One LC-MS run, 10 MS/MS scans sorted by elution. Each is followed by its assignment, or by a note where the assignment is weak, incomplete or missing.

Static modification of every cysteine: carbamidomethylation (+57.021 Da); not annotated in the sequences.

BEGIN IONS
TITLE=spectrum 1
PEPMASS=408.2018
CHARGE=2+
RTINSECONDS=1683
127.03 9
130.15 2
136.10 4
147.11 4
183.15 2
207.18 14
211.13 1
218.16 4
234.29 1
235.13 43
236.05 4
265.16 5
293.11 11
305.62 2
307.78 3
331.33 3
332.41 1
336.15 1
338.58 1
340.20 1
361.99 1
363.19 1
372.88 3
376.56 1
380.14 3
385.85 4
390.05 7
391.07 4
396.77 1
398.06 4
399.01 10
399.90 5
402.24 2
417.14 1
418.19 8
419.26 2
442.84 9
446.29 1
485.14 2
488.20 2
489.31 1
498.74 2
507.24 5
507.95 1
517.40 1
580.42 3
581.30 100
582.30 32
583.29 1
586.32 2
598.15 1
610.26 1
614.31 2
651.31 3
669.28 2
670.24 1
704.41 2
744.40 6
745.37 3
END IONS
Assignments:
| m/z | ion |
|---|---|
| 136.10 | immonium Y |
| 147.11 | y1 |
| 207.18 | a2 |
| 218.16 | y2 |
| 235.13 | b2 |
| 331.33 | y3 |
| 380.14 | b3-H2O |
| 398.06 | b3 |
| 399.01 | prec-H2O^2 |
| 418.19 | y4 |
| 419.26 | y4 M+1 |
| 581.30 | y5 |
| 582.30 | y5 M+1 |
| 651.31 | b6-H2O |
| 744.40 | y6 |
| 745.37 | y6 M+1 |
Likeliest peptide: AM(+31.99)YSIAK
Certainty: 90%
Also possible: none
Species: Escherichia coli

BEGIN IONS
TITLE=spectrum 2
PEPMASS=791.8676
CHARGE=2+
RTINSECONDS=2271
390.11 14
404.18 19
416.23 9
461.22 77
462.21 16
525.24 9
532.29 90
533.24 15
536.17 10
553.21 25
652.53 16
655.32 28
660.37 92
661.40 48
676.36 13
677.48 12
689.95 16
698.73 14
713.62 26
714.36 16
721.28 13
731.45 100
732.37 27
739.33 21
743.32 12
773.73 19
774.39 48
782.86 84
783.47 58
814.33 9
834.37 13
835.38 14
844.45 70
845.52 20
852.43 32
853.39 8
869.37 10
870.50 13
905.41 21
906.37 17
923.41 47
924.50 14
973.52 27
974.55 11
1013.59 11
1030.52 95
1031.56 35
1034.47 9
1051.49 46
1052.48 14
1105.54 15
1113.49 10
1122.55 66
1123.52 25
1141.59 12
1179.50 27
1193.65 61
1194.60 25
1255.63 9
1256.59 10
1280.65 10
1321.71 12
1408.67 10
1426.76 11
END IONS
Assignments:
| m/z | ion |
|---|---|
| 390.11 | b3 |
| 404.18 | y3 |
| 461.22 | y4 |
| 462.21 | y4 M+1 |
| 525.24 | a4 |
| 532.29 | y5 |
| 533.24 | y5 M+1 |
| 536.17 | b4-NH3 |
| 553.21 | b4 |
| 660.37 | y6 |
| 661.40 | y6 M+1 |
| 714.36 | y7-NH3 |
| 721.28 | b6-H2O |
| 731.45 | y7 |
| 732.37 | y7 M+1 |
| 739.33 | b6 |
| 782.86 | prec-H2O^2 |
| 834.37 | b7-H2O |
| 835.38 | b7-NH3 |
| 844.45 | y8 |
| 845.52 | y8 M+1 |
| 852.43 | b7 |
| 853.39 | b7 M+1 |
| 905.41 | b8-H2O |
| 923.41 | b8 |
| 924.50 | b8 M+1 |
| 973.52 | y9 |
| 974.55 | y9 M+1 |
| 1030.52 | y10 |
| 1031.56 | y10 M+1 |
| 1034.47 | b9-NH3 |
| 1051.49 | b9 |
| 1052.48 | b9 M+1 |
| 1105.54 | b10-NH3 |
| 1122.55 | b10 |
| 1123.52 | b10 M+1 |
| 1179.50 | b11 |
| 1193.65 | y11 |
| 1194.60 | y11 M+1 |
| 1280.65 | b12 |
| 1321.71 | y12 |
| 1408.67 | b13 |
Likeliest peptide: CTQYGELAQAGTQR
Certainty: 99%
Also possible: none
Species: Escherichia coli

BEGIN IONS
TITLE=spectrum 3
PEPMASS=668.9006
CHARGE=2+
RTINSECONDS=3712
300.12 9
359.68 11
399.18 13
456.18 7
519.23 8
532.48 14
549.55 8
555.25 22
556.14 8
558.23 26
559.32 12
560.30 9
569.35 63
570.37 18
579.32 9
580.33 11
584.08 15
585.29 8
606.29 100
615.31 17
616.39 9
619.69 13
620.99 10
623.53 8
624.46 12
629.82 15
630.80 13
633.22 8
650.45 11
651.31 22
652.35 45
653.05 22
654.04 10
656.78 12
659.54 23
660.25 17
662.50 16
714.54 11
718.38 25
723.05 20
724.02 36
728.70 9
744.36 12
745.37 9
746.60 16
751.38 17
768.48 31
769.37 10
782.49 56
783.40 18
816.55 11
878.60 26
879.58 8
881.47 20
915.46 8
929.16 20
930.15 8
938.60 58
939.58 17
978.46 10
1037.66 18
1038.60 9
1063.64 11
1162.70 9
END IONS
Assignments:
| m/z | ion |
|---|---|
| 300.12 | b3 |
| 399.18 | b4 |
| 456.18 | b5 |
| 555.25 | b6 |
| 556.14 | b6 M+1 |
| 569.35 | y5 |
| 570.37 | y5 M+1 |
| 584.08 | y11^2 |
| 651.31 | b7-H2O |
| 652.35 | b7-NH3 |
| 751.38 | b8-NH3 |
| 768.48 | b8 |
| 769.37 | b8 M+1 |
| 782.49 | y7 |
| 783.40 | y7 M+1 |
| 881.47 | y8 |
| 938.60 | y9 |
| 939.58 | y9 M+1 |
| 1037.66 | y10 |
| 1038.60 | y10 M+1 |
| 1063.64 | b11 |
| 1162.70 | b12 |
Likeliest peptide: VAEVGVNVPVVVR
Certainty: 99%
Also possible: none
Species: Escherichia coli

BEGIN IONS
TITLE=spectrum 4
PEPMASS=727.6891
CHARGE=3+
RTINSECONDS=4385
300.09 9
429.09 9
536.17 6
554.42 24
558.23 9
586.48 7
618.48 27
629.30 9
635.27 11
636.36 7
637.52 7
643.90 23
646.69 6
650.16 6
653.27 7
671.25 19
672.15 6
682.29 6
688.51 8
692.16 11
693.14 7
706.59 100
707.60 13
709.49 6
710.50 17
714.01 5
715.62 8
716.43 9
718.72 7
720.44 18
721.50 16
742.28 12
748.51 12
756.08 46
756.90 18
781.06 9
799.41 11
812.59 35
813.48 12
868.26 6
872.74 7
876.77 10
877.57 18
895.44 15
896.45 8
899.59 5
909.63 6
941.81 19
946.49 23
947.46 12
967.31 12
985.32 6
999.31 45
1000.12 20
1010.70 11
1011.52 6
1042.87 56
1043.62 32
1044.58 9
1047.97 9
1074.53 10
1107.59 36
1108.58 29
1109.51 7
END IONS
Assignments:
| m/z | ion |
|---|---|
| 300.09 | b3 |
| 429.09 | b4 |
| 536.17 | y5 |
| 554.42 | y10^2 |
| 558.23 | b5 |
| 586.48 | b11^2 |
| 618.48 | y11^2 |
| 635.27 | y6 |
| 643.90 | b12^2 |
| 653.27 | b6-H2O |
| 671.25 | b6 |
| 672.15 | b6 M+1 |
| 692.16 | y12^2 |
| 720.44 | y13^2 |
| 742.28 | b7 |
| 748.51 | y7 |
| 756.08 | y14^2 |
| 799.41 | b8 |
| 812.59 | y15^2 |
| 895.44 | y8 |
| 896.45 | y8 M+1 |
| 941.81 | y17^2 |
| 946.49 | b9 |
| 947.46 | b9 M+1 |
| 999.31 | y18^2 |
| 1042.87 | y19^2 |
| 1074.53 | b10 |
| 1107.59 | y10 |
| 1108.58 | y10 M+1 |
Likeliest peptide: PSDEELAGFKPDFIVM(+15.99)NGAK
Certainty: 99%
Also possible: none
Species: Escherichia coli

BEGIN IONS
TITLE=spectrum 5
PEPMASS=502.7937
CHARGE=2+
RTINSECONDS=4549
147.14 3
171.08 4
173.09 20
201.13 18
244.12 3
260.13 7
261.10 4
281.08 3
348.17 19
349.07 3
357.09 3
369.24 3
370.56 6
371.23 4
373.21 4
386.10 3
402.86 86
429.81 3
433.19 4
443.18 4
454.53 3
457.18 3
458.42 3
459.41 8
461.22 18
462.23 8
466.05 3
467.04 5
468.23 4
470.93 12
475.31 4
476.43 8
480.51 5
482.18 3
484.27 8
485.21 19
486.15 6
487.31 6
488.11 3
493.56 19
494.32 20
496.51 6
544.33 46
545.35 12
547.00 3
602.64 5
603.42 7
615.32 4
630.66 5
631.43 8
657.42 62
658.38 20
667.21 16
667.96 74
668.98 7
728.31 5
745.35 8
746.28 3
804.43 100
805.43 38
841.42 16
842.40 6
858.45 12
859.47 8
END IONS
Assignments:
| m/z | ion |
|---|---|
| 147.14 | y1 |
| 173.09 | a2 |
| 201.13 | b2 |
| 244.12 | y4^2 |
| 260.13 | y2 |
| 348.17 | b3 |
| 373.21 | y3 |
| 402.86 | y7^2 |
| 433.19 | a4 |
| 443.18 | b4-H2O |
| 459.41 | y8^2 |
| 461.22 | b4 |
| 462.23 | b4 M+1 |
| 493.56 | prec-H2O^2 |
| 544.33 | y5 |
| 545.35 | y5 M+1 |
| 615.32 | b6-NH3 |
| 657.42 | y6 |
| 658.38 | y6 M+1 |
| 728.31 | b7-NH3 |
| 745.35 | b7 |
| 746.28 | b7 M+1 |
| 804.43 | y7 |
| 805.43 | y7 M+1 |
| 841.42 | b8-NH3 |
| 842.40 | b8-NH3 M+1 |
| 858.45 | b8 |
| 859.47 | b8 M+1 |
Likeliest peptide: SLM(+15.99)LGNLLK
Certainty: 99%
Also possible: none
Species: Escherichia coli

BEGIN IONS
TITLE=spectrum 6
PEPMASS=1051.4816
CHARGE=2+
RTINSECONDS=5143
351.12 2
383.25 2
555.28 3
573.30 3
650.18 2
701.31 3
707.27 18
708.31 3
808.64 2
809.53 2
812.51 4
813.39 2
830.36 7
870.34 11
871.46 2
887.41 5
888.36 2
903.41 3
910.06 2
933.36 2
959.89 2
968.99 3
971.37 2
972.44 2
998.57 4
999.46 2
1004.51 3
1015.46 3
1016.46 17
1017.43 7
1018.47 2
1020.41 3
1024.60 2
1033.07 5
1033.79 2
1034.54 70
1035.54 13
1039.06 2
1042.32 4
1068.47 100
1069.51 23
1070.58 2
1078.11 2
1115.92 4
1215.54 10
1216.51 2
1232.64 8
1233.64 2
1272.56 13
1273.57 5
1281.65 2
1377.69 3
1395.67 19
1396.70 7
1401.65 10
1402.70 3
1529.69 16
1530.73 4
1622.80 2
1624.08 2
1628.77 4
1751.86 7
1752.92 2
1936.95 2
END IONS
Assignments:
| m/z | ion |
|---|---|
| 351.12 | y4 |
| 555.28 | b5-H2O |
| 573.30 | b5 |
| 701.31 | b6 |
| 707.27 | y8 |
| 708.31 | y8 M+1 |
| 812.51 | b7-H2O |
| 830.36 | b7 |
| 870.34 | y9 |
| 871.46 | y9 M+1 |
| 887.41 | b8 |
| 888.36 | b8 M+1 |
| 971.37 | y10 |
| 972.44 | y10 M+1 |
| 1016.46 | b9-H2O |
| 1034.54 | b9 |
| 1035.54 | b9 M+1 |
| 1068.47 | y11 |
| 1069.51 | y11 M+1 |
| 1215.54 | y12 |
| 1216.51 | y12 M+1 |
| 1232.64 | b11 |
| 1233.64 | b11 M+1 |
| 1272.56 | y13 |
| 1273.57 | y13 M+1 |
| 1377.69 | b12-H2O |
| 1395.67 | b12 |
| 1396.70 | b12 M+1 |
| 1401.65 | y14 |
| 1402.70 | y14 M+1 |
| 1529.69 | y15 |
| 1530.73 | y15 M+1 |
| 1622.80 | b15 |
| 1628.77 | y16 |
| 1751.86 | b16 |
| 1752.92 | b16 M+1 |
| 1936.95 | b19 |
Likeliest peptide: TLCVVQEGFPTYGGLEGGAM(+15.99)
Certainty: 99%
Also possible: none
Species: Escherichia coli

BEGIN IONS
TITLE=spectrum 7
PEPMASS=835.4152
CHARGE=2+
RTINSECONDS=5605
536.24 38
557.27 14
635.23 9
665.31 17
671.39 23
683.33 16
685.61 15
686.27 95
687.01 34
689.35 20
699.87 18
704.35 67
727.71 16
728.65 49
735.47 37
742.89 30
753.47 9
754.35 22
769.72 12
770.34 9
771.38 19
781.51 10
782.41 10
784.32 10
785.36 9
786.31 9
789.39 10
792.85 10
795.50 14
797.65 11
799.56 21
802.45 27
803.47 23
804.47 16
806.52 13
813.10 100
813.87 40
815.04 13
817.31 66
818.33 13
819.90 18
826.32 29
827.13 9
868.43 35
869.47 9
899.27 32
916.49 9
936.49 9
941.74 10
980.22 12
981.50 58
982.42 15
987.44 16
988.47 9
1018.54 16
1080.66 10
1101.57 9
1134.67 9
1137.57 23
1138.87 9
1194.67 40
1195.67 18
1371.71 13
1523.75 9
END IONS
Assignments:
| m/z | ion |
|---|---|
| 536.24 | y4 |
| 665.31 | y5-H2O |
| 671.39 | y12^2 or b8-H2O |
| 683.33 | y5 |
| 689.35 | b8 |
| 699.87 | y13^2 |
| 735.47 | y14^2 |
| 754.35 | y6 |
| 784.32 | b9-H2O |
| 802.45 | b9 |
| 826.32 | prec-H2O^2 |
| 868.43 | y7 |
| 869.47 | y7 M+1 |
| 916.49 | b10 |
| 981.50 | y8 |
| 982.42 | y8 M+1 |
| 987.44 | b11 |
| 988.47 | b11 M+1 |
| 1080.66 | y9 |
| 1134.67 | b12 |
| 1137.57 | y10 |
| 1194.67 | y11 |
| 1195.67 | y11 M+1 |
| 1523.75 | b15 |
Likeliest peptide: AEAGFGGVLNAFELM(+15.99)K
Certainty: 99%
Also possible: none
Species: Escherichia coli

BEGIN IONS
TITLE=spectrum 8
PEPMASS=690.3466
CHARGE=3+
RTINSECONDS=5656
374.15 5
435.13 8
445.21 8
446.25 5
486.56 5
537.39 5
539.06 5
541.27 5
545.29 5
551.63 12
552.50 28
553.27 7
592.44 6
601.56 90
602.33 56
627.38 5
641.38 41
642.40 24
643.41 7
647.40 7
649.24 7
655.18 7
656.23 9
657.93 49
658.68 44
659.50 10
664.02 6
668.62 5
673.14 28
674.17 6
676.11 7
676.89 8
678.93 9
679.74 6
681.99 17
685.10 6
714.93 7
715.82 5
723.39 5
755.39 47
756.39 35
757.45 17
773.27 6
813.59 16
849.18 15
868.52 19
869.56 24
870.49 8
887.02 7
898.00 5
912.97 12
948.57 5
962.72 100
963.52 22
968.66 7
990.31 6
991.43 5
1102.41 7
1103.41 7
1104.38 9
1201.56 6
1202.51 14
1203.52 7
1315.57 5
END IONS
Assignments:
| m/z | ion |
|---|---|
| 374.15 | y3 |
| 445.21 | y4 |
| 539.06 | b4 |
| 551.63 | b9^2 |
| 601.56 | b10^2 |
| 641.38 | y6 |
| 657.93 | b11^2 |
| 714.93 | b12^2 |
| 755.39 | y7 |
| 773.27 | b6 |
| 868.52 | y8 |
| 1102.41 | b9 |
| 1201.56 | b10 |
Likeliest peptide: M(+15.99)EM(+31.99)VSFSELVLNPVAQVK
Certainty: 40%
Also possible: another sequence or form, probability 60%

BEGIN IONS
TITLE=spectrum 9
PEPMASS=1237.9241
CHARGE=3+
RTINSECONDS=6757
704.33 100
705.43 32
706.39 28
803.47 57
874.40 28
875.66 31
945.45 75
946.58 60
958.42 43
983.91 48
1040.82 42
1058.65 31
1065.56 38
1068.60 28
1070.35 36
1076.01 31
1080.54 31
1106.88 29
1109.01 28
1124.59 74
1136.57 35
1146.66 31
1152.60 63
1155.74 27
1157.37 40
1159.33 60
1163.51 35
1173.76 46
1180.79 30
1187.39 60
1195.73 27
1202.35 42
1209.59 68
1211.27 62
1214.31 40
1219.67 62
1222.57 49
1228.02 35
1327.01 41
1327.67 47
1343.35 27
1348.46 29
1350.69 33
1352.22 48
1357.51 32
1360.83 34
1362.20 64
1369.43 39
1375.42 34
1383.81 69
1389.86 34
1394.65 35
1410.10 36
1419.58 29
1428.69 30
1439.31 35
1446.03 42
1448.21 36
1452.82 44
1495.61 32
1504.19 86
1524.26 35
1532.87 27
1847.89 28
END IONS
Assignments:
| m/z | ion |
|---|---|
| 704.33 | y7 |
| 705.43 | y7 M+1 |
| 803.47 | y8 |
| 874.40 | y9 |
| 875.66 | y17^2 |
| 945.45 | y10 or b8 |
| 1058.65 | y11 |
| 1076.01 | y21^2 |
| 1327.01 | b24^2 |
| 1348.46 | y26^2 |
| 1383.81 | y27^2 or b25^2 |
| 1419.58 | b26^2 or y14-H2O |
| 1448.21 | y28^2 |
| 1504.19 | b28^2 |
| 1532.87 | b29^2 |
Likeliest peptide: EDEIVTEEANSNTEEGLTQLATN(+0.98)YIAAVGGTDNLK via the M+1 peak
Certainty: 30%
Also possible: EDEIVTEEANSNTEEGLTQLATNYIAAVGGTDNLK via the M+2 peak, probability 15%; EDEIVTEEANSNTEEGLTQ(+0.98)LATNYIAAVGGTDNLK via the M+1 peak, probability 15%; EDEIVTEEAN(+0.98)SNTEEGLTQLATNYIAAVGGTDNLK via the M+1 peak, probability 15%; another sequence or form, probability 25%
The 1 Da shift has two readings: isotope or deamidation.

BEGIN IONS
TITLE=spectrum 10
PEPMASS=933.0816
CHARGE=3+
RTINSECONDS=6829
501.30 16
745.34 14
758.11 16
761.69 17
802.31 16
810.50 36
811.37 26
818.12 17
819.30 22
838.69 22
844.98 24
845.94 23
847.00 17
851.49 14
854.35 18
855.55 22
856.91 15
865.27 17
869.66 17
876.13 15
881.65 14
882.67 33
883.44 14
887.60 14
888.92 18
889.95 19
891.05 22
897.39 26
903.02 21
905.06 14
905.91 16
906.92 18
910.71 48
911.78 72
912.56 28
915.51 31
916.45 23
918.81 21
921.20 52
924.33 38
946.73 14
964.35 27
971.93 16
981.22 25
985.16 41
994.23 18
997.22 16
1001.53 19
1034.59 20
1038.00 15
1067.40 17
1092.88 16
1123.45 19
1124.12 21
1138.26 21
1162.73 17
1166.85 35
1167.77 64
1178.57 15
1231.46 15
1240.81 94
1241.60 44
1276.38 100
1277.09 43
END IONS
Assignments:
| m/z | ion |
|---|---|
| 802.31 | y7-NH3 or a7 |
| 819.30 | y7 |
| 882.67 | b15^2 |
| 910.71 | y16^2 |
| 1034.59 | y9 |
| 1166.85 | y20^2 |
| 1240.81 | y21^2 |
| 1276.38 | y22^2 |
Likeliest peptide: M(+15.99)VAFSN(+0.98)YFFDTTQGHSQINGCTVR
Certainty: 15%
Also possible: M(+15.99)VAFSNYFFDTTQ(+0.98)GHSQINGCTVR, probability 15%; M(+15.99)VAFSNYFFDTTQGHSQIN(+0.98)GCTVR, probability 15%; another sequence or form, probability 55%
Localization is not certain.

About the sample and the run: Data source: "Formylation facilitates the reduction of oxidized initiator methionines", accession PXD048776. The biological material was derived from Escherichia coli. Experimental condition: method: C18 nanoLC, Orbitrap Fusion Lumos, positive mode, DDA CID. Digestion was done with trypsin. How were the ions fragmented? By CID. Fragments were measured at unit resolution, so match them within 0.5 m/z.